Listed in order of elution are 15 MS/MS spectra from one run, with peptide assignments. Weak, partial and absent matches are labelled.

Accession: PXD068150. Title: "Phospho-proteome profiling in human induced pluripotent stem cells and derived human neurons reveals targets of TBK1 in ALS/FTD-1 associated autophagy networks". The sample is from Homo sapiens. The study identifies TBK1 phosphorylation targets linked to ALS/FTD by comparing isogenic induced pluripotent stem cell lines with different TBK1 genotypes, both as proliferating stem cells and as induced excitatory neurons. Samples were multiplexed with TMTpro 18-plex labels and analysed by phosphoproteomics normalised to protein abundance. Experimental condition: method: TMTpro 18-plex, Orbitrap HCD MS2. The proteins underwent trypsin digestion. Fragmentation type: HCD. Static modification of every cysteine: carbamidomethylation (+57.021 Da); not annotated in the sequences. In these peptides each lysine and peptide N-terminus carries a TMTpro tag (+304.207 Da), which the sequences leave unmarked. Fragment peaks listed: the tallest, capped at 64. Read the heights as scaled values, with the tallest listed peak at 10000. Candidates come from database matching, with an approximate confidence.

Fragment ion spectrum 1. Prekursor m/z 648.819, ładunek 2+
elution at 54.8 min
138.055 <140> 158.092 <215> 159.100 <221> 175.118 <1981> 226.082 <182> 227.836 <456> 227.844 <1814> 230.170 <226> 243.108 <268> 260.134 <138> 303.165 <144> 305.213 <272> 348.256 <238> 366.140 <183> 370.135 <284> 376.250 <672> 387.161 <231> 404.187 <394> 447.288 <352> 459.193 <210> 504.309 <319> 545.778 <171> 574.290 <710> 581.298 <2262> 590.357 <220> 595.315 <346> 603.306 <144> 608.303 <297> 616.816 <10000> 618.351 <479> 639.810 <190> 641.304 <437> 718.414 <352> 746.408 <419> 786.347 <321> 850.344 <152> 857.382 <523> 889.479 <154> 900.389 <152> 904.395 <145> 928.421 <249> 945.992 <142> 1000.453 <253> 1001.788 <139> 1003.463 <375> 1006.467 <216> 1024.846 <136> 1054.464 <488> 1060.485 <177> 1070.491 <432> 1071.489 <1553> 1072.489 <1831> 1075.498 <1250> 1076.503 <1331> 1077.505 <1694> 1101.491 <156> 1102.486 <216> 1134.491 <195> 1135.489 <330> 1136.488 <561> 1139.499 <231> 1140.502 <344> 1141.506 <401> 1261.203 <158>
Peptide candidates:
1) AAGNQM(ox)NDR	fairly high, 90%
PTMs: oxidation on M6; Intensity explained: 44%; Cleavages seen: 7 of 8; Taxon: Homo sapiens
Assignments:
616.816	precursor-CH4SO++
175.118	y1
376.250	b1
857.382	y8-CH4SO
618.351	b4
746.408	b5
404.187	y3
447.288	b2
718.414	a5
786.347	y7-CH4SO
504.309	b3
305.213	whole tag
348.256	a1
387.161	y3-NH3
590.357	a4
158.092	y1-NH3
639.810	precursor-H2O++
850.344	y7

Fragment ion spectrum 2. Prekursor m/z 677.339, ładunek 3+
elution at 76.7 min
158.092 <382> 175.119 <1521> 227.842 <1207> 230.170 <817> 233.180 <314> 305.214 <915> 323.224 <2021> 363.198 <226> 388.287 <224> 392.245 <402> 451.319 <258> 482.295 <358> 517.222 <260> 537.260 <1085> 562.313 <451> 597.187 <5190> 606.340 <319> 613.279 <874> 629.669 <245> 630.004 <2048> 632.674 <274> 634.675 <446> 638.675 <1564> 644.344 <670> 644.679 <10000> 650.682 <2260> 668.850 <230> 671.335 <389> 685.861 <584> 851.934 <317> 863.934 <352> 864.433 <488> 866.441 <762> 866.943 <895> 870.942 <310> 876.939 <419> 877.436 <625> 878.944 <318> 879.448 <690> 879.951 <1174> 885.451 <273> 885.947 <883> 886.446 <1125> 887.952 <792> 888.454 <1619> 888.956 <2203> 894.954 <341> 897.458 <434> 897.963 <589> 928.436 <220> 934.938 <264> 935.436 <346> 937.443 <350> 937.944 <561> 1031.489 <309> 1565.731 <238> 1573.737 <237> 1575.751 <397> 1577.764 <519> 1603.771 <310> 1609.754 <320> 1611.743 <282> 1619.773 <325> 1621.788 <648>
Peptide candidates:
1) STS(ph)TGNKESSSTR	low, 60%
2) ST(ph)STGNKESSSTR	very low, 25%
Taxon: Homo sapiens
Assignments (best match):
644.679	precursor-H3PO4+++
175.119	y1
537.260	y5
305.214	whole tag
685.861	y10++
562.313	b3-H3PO4
392.245	b1
671.335	precursor-H2O+++
158.092	y1-NH3
363.198	y3

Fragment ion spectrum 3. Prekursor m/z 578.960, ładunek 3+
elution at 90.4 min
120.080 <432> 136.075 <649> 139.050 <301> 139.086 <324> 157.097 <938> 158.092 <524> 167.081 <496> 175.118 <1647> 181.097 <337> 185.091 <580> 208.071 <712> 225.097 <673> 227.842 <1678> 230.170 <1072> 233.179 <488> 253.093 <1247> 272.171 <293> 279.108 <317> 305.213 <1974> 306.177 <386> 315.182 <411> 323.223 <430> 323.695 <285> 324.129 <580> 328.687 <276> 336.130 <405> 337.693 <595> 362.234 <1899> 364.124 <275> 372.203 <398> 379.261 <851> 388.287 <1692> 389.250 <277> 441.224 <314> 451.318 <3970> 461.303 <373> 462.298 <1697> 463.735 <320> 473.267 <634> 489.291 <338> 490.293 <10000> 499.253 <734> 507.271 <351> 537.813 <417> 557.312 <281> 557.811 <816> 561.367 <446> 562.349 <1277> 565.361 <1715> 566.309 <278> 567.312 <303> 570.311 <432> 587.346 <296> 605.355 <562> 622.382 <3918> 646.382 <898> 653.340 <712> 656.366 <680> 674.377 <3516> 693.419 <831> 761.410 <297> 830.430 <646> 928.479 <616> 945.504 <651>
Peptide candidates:
1) GQPSSS(ph)NAGNK	fairly high, 85%
2) GQPSS(ph)SNAGNK	very low, 10%
PTMs: phosphorylation on S6; Intensity explained: 58%; Cleavages seen: 9 of 10; Taxon: Homo sapiens
Assignments (best match):
490.293	b2
451.318	y1
622.382	y3
674.377	b4
305.213	whole tag
362.234	b1
565.361	y2
462.298	a2
157.097	int PS-CO
646.382	a4
693.419	y4
656.366	b4-H2O
830.430	b6-H3PO4
473.267	b2-NH3
185.091	int PS
605.355	y3-NH3
167.081	int PS-H2O
761.410	b5
587.346	b3

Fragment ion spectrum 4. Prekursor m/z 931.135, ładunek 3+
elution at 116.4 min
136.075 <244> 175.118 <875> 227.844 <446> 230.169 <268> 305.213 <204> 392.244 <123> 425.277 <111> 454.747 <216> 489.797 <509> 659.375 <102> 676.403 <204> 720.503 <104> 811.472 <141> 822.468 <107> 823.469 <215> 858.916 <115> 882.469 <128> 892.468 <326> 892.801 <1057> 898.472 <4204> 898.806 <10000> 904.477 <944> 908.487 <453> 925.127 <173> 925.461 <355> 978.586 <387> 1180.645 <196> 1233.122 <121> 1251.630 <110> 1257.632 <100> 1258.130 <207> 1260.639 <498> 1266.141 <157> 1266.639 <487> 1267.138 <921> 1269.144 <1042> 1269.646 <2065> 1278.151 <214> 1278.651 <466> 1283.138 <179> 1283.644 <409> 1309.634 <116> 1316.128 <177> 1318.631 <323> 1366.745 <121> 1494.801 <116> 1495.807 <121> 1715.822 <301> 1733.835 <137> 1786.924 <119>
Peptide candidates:
1) SQRYS(ph)GAYGASVSDEELKR	high, 98%
PTMs: phosphorylation on S5; Intensity explained: 62%; Cleavages seen: 9 of 18; Taxon: Homo sapiens
Assignments:
898.806	precursor-H3PO4+++ iso1
898.472	precursor-H3PO4+++
175.118	y1
489.797	y5++
908.487	b5-H3PO4
978.586	y5
925.461	precursor-NH3+++
1715.822	b14-H3PO4
136.075	imm(Y)
454.747	b5-H3PO4++
305.213	whole tag
676.403	b3
1180.645	y7
925.127	precursor-H2O+++
392.244	b1
1366.745	y9
1495.807	y11 iso1
1494.801	y11
425.277	y4++
720.503	y3
659.375	b3-NH3

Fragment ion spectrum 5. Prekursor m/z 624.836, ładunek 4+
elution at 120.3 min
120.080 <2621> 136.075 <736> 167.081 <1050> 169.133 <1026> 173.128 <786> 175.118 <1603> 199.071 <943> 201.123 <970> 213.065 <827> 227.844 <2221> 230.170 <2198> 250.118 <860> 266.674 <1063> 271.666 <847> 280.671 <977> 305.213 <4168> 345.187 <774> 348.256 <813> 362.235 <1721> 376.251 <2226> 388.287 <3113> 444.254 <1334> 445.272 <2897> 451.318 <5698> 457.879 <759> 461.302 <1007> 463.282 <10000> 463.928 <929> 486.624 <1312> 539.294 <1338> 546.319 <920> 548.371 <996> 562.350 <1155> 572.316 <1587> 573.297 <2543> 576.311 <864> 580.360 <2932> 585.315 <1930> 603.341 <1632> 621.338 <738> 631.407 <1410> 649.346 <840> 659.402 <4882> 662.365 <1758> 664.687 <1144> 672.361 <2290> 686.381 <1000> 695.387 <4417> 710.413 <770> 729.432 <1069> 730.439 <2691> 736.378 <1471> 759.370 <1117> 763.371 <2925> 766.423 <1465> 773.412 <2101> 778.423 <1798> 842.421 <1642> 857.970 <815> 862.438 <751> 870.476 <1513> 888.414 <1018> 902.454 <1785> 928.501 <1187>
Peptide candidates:
1) ASPVAES(ph)PKVM(ox)DEK	high, 99%
PTMs: phosphorylation on S7 and oxidation on M11; Intensity explained: 44%; Cleavages seen: 9 of 13; Taxon: Homo sapiens
Assignments:
463.282	b2
451.318	y1
659.402	b4
695.387	y3
305.213	whole tag
580.360	y2
445.272	b2-H2O
730.439	b5
376.251	b1
778.423	b9++
842.421	y4
870.476	y10-H3PO4++
631.407	a4
928.501	b7-H3PO4
562.350	y2-H2O
729.432	b9-H3PO4++
348.256	a1

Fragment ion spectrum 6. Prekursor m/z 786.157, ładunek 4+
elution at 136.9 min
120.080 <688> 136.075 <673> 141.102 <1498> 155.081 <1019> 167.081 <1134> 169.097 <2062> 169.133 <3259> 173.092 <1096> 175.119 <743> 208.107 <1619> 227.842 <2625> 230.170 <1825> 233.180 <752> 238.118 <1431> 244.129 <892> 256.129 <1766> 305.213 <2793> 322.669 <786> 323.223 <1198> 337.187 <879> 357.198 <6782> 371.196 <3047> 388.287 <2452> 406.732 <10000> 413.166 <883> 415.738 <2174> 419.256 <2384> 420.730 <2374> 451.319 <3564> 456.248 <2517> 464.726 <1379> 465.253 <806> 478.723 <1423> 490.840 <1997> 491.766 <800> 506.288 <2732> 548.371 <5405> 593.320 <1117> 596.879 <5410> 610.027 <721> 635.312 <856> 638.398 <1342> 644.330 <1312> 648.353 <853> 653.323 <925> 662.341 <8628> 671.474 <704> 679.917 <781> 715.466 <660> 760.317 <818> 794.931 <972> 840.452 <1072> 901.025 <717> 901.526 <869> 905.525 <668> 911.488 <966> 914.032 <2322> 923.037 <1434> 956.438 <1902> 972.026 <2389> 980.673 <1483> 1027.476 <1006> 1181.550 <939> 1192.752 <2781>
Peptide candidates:
1) NSSS(ph)PVAATPASVNTT(ph)PDKPK	fairly high, 95%
PTMs: phosphorylation on S4 and phosphorylation on T16; Intensity explained: 44%; Cleavages seen: 12 of 20; Taxon: Homo sapiens
Assignments:
662.341	b4-H3PO4
596.879	y5++
548.371	y2
451.319	y1
305.213	whole tag
1192.752	y5
506.288	b2
972.026	y12++
419.256	b1
490.840	y3++
956.438	b6
256.129	int PAS
980.673	y3
923.037	y12-H3PO4++
238.118	int PAS-H2O
638.398	y6-H3PO4++
593.320	b3
1027.476	b7
794.931	y8++
1181.550	b9-H2O
244.129	int AAT
648.353	y12+++
760.317	b4

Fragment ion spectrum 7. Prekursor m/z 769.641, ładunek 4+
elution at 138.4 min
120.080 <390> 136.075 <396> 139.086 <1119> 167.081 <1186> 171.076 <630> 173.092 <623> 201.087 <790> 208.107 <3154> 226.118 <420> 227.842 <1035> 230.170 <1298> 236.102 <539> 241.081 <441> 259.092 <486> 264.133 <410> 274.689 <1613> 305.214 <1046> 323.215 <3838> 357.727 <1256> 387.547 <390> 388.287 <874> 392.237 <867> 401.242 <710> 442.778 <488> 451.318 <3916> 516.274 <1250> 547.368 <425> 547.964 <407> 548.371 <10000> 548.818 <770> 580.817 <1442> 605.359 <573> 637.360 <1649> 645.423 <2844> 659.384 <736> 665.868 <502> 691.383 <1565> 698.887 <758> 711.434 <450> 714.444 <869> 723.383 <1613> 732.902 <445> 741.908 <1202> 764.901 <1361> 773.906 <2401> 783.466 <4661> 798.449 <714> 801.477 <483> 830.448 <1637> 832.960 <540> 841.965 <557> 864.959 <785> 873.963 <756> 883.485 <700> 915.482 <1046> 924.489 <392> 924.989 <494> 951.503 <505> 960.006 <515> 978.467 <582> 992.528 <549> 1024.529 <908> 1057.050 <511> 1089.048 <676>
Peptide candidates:
1) M(ox)KM(ox)EIGDTLSTAEESS(ph)PPK	high, 98%
PTMs: oxidation on M1, oxidation on M3 and phosphorylation on S16; Intensity explained: 60%; Cleavages seen: 15 of 18; Taxon: Homo sapiens
Assignments:
548.371	y2
451.318	y1
323.215	y3++
645.423	y3
773.906	b8++
637.360	b5++
830.448	b9++
274.689	y2++
723.383	b7++
580.817	b4++
764.901	b8-H2O++
357.727	y4-H3PO4++
305.214	whole tag
915.482	b11-H2O++
1024.529	b13++
714.444	y4-H3PO4
201.087	int AE
864.959	b10-H2O++
873.963	b10++
401.242	y5-H3PO4++
1089.048	b14++
173.092	int TA
960.006	b12++
665.868	b6++
924.989	b11++ iso1
442.778	b2++
259.092	int EE
801.477	y5-H3PO4
241.081	int EE-H2O
924.489	b11++

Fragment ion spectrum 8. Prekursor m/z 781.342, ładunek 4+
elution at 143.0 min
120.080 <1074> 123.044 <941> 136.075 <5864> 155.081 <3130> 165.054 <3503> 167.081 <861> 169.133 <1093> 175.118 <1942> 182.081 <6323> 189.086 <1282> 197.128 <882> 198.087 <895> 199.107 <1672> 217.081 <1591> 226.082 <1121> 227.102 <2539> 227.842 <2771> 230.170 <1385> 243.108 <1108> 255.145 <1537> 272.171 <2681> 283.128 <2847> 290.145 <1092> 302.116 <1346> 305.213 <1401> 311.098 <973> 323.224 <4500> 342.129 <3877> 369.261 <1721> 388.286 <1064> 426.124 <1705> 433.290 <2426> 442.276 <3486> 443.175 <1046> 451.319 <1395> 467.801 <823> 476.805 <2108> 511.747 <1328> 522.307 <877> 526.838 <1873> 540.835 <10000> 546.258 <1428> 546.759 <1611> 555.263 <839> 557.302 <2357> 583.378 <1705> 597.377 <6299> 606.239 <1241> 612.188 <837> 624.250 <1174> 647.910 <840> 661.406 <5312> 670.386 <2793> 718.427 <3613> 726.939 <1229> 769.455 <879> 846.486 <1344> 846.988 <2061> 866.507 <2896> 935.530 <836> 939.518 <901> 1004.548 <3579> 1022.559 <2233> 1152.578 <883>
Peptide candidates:
1) KQSQIQNQQGEDS(ph)GS(ph)DPEDTY	high, 98%
PTMs: phosphorylation on S13 and phosphorylation on S15; Intensity explained: 44%; Cleavages seen: 12 of 20; Taxon: Homo sapiens
Assignments:
540.835	b4++
182.081	y1
597.377	b5++
136.075	imm(Y)
661.406	b6++
342.129	int DPE
718.427	b7++
283.128	y2
433.290	b2++
476.805	b3++
846.988	b9++ iso1
369.261	b1++
305.213	whole tag
846.486	b9++
606.239	y5-H2O
624.250	y5
443.175	int PEDT
939.518	b11++
467.801	b3-H2O++

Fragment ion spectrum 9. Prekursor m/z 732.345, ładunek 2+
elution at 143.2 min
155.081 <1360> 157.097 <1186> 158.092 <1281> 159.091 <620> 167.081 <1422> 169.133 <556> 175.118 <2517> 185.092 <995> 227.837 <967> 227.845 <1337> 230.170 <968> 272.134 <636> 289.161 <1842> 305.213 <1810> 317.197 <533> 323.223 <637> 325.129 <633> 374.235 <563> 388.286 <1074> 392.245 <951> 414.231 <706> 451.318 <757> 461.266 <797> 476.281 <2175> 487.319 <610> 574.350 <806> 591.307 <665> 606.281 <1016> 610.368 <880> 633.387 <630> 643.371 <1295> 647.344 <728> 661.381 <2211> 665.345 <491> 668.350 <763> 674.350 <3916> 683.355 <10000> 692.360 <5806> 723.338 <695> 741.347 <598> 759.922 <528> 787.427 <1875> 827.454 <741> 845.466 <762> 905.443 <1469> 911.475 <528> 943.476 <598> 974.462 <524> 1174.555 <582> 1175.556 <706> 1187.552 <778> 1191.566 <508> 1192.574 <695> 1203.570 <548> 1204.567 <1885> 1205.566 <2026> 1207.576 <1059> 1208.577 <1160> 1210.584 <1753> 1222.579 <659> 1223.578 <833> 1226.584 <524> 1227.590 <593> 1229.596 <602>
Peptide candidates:
1) SS(ph)WLSTEGGR	fairly high, 95%
PTMs: phosphorylation on S2; Intensity explained: 31%; Cleavages seen: 5 of 9; Taxon: Homo sapiens
Assignments:
683.355	precursor-H3PO4++
175.118	y1
289.161	y3
305.213	whole tag
905.443	y8
158.092	y1-NH3
606.281	y6
392.245	b1
461.266	b2-H3PO4
647.344	b3-H3PO4
723.338	precursor-H2O++
272.134	y3-NH3
159.091	imm(W)
974.462	y9-H3PO4

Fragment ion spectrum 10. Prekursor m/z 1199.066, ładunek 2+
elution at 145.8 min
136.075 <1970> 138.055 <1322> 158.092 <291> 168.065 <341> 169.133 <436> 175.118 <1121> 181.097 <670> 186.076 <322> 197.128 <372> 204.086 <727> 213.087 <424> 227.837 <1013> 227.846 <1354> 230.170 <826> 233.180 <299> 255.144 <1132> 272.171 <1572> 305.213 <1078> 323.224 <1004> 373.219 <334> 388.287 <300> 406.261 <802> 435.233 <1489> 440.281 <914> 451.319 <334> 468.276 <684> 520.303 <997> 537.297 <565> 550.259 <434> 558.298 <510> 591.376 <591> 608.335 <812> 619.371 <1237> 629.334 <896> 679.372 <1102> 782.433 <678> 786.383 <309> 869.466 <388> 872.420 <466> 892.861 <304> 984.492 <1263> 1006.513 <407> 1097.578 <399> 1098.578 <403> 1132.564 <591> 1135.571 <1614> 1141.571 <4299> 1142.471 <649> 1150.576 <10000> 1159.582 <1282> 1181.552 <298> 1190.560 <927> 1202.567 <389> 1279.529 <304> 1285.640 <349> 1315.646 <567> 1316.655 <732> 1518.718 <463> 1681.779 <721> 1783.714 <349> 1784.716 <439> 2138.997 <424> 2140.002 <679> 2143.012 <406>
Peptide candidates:
1) TNVYSDLGSSVS(ph)SSAGQTPR	very low, 35%
2) TNVYSDLGSSVSSS(ph)AGQTPR	very low, 30%
3) TNVYSDLGSSVSS(ph)SAGQTPR	very low, 20%
4) TNVYSDLGS(ph)SVSSSAGQTPR	very low, 5%
Taxon: Homo sapiens
Assignments (best match):
136.075	imm(Y)
272.171	y2
984.492	b6
619.371	b3
255.144	y2-NH3
175.118	y1
305.213	whole tag
520.303	b2
1190.560	precursor-NH3++
629.334	y6
406.261	b1
1316.655	y14-H3PO4 iso1
782.433	b4
591.376	a3
1315.646	y14-H3PO4
558.298	y5
872.420	y9-H3PO4
1098.578	b7 iso1
1097.578	b7
1202.567	y13-H3PO4
869.466	b5
373.219	y3
158.092	y1-NH3

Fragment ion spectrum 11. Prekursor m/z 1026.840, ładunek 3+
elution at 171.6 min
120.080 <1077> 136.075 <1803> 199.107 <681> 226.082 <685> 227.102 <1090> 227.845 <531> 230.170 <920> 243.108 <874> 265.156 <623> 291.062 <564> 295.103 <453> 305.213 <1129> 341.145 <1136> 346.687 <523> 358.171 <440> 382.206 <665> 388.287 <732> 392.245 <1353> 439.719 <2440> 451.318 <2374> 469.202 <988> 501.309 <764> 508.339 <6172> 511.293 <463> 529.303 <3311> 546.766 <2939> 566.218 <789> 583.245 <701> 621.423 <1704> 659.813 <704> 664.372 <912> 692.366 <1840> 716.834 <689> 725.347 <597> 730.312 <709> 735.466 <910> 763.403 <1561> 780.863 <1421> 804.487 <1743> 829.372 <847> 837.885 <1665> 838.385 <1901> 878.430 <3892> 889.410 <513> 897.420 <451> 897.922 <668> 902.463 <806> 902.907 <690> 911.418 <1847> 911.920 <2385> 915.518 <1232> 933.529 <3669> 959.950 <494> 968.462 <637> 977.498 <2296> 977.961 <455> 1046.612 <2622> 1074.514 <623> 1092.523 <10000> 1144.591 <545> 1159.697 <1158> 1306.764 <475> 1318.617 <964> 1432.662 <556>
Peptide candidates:
1) SHYADVDPENQNFLLES(ph)NLGK	high, 99%
PTMs: phosphorylation on S17; Intensity explained: 89%; Cleavages seen: 18 of 20; Taxon: Homo sapiens
Assignments:
1092.523	b7
508.339	y2
878.430	b5
933.529	y6-H3PO4
529.303	b2
546.766	b7++
1046.612	y7-H3PO4
439.719	b5++
911.920	b13++ iso1
451.318	y1
977.498	b6
838.385	b12++ iso1
911.418	b13++
692.366	b3
136.075	imm(Y)
804.487	y5-H3PO4
621.423	y3
837.885	b12++
763.403	b4
780.863	b11++
392.245	b1
1159.697	y8-H3PO4
341.145	int PEN
305.213	whole tag
227.102	int PE
120.080	imm(F)
469.202	int PENQ
1318.617	b9
664.372	a3
735.466	y4
243.108	int NQ
829.372	b12-NH3++
902.463	y5
501.309	a2
730.312	int PENQNF
659.813	b9++
583.245	int PENQN
902.907	b13-NH3++
716.834	b10++
199.107	int PE-CO
382.206	b4++
265.156	b2++
1074.514	b7-H2O
1432.662	b10
1144.591	y7
346.687	b3++
1306.764	y9-H3PO4
511.293	b2-H2O

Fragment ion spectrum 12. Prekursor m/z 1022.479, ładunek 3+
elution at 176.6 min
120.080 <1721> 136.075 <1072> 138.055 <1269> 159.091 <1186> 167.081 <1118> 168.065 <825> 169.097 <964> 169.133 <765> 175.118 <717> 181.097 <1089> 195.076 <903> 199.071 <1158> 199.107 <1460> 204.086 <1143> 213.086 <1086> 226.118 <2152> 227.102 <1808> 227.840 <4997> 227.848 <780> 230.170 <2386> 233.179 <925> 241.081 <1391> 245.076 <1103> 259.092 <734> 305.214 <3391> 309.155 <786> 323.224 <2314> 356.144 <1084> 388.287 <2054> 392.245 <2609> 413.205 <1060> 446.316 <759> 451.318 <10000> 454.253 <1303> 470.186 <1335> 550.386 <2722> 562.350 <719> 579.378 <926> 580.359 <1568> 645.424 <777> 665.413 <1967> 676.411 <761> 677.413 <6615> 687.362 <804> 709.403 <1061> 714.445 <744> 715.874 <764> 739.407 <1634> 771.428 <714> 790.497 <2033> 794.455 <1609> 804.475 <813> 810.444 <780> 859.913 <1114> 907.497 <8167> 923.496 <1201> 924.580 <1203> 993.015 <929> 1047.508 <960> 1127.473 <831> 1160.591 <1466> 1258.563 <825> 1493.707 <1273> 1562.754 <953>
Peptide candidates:
1) SPS(ph)ECSLIASSPEENWPACQK	medium, 70%
2) SPSECS(ph)LIASSPEENWPACQK	very low, 25%
Taxon: Homo sapiens
Assignments (best match):
451.318	y1
907.497	y5
305.214	whole tag
392.245	b1
739.407	y3
1160.591	b8-H3PO4
470.186	int PEEN
454.253	y5++
159.091	imm(W)
859.913	y12-H2O++
356.144	int PEE
1047.508	b7-H3PO4
1562.754	y10
579.378	y2
1127.473	b7-H2O
1258.563	b8
687.362	b4-H3PO4
810.444	y4
562.350	y2-NH3

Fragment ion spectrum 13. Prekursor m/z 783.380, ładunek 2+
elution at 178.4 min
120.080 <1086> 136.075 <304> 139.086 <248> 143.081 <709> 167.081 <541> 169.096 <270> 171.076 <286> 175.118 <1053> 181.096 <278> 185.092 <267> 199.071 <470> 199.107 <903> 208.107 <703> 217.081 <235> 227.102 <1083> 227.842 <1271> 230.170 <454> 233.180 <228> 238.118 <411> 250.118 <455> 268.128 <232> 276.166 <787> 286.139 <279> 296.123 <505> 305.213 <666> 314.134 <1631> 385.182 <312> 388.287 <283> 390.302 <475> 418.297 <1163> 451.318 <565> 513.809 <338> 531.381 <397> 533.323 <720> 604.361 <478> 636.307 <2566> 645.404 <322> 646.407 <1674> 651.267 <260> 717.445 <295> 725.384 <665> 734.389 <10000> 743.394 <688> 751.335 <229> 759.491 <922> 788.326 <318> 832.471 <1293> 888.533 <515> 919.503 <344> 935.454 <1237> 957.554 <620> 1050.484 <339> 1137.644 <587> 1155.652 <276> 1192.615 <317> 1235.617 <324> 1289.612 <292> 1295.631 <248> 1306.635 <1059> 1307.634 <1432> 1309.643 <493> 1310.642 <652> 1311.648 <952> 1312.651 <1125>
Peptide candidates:
1) LDALDSFGS(ph)TR	fairly high, 95%
PTMs: phosphorylation on S9; Intensity explained: 46%; Cleavages seen: 8 of 10; Taxon: Homo sapiens
Assignments:
734.389	precursor-H3PO4++
636.307	y6-H3PO4
832.471	b5
935.454	y9-H3PO4
418.297	b1
120.080	imm(F)
175.118	y1
276.166	y2
533.323	b2
305.213	whole tag
604.361	b3
390.302	a1
919.503	b6
1050.484	y10-H3PO4
1192.615	b9-H3PO4
717.445	b4
751.335	y7-H3PO4

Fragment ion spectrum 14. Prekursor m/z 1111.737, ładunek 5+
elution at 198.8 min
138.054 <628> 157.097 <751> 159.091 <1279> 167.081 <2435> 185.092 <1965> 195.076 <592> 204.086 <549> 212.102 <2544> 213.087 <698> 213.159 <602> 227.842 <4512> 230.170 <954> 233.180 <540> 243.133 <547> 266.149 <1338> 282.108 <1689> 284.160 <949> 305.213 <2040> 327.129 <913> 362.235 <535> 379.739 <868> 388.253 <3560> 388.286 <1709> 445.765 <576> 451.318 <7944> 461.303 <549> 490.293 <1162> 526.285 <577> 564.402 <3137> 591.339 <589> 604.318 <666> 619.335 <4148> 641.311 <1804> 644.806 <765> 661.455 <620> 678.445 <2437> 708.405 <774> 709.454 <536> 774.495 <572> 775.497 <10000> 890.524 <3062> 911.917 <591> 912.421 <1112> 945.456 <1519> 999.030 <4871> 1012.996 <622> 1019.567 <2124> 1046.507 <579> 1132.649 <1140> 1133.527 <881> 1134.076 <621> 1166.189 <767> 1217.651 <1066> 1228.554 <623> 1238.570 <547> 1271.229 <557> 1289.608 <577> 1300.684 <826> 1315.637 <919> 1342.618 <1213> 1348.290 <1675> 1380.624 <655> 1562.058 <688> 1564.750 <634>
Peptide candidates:
1) GQEPNDTNQYLKPPSRPS(ph)PDSSES(ph)DWETLDPSVLEDPNLK	very low, 20%
2) GQEPNDTNQYLKPPSRPS(ph)PDSS(ph)ESDWETLDPSVLEDPNLK	very low, 20%
3) GQEPNDTNQYLKPPSRPS(ph)PDS(ph)SESDWETLDPSVLEDPNLK	very low, 20%
4) GQEPNDTNQYLKPPSRPS(ph)PDSSESDWET(ph)LDPSVLEDPNLK	very low, 10%
Assignments (best match):
775.497	y4
451.318	y1
999.030	b12++
619.335	b3
388.253	y4++
564.402	y2
890.524	y5
212.102	int PN
678.445	y3
167.081	int PS-H2O
1019.567	y6
305.213	whole tag
185.092	int PS
641.311	int PSVLED
945.456	b6
266.149	int PSV-H2O
159.091	imm(W)
490.293	b2
1132.649	y7
1217.651	b16++
284.160	int PSV
327.129	int PND
379.739	y4-NH3++
1300.684	b18-H3PO4++
708.405	y10++
157.097	int PS-CO
213.087	int PD
1380.624	y21++
1564.750	b11
213.159	int VL
591.339	a3
1046.507	b7
526.285	int PSVLE
445.765	y5++
243.133	int LE
709.454	int YLK
362.235	b1

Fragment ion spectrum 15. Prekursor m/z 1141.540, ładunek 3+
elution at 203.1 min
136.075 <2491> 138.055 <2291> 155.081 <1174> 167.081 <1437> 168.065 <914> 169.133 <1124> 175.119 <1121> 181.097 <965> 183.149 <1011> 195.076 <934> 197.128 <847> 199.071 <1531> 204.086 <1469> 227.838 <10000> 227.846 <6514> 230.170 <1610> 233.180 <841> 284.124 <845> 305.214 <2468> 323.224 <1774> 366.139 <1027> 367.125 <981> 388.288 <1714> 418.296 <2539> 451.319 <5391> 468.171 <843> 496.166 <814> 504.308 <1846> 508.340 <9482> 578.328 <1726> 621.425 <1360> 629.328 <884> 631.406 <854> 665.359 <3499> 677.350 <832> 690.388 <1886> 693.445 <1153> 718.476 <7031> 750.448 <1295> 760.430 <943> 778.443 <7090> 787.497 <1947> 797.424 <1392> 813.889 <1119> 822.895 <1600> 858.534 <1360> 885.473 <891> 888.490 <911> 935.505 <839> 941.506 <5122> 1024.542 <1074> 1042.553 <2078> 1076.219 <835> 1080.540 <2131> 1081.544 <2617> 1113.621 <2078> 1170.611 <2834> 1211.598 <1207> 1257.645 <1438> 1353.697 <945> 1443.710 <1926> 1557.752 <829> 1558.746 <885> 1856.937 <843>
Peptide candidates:
1) ICSIYTQSGENSLVQEGS(ph)EAS(ph)PIGK	high, 99%
PTMs: phosphorylation on S18 and phosphorylation on S21; Intensity explained: 52%; Cleavages seen: 16 of 24; Taxon: Homo sapiens
Assignments:
508.340	y2
778.443	b4
718.476	y4
451.319	y1
941.506	b5
665.359	b3
1170.611	b7
418.296	b1
136.075	imm(Y)
305.214	whole tag
1042.553	b6
787.497	y5-H3PO4
1443.710	b10
578.328	b2
1257.645	b8
621.425	y3
858.534	y6-H3PO4
750.448	a4
1211.598	y9-H3PO4
1024.542	b6-H2O
760.430	b4-H2O
885.473	y5
1558.746	b11 iso1
1856.937	b14
1557.752	b11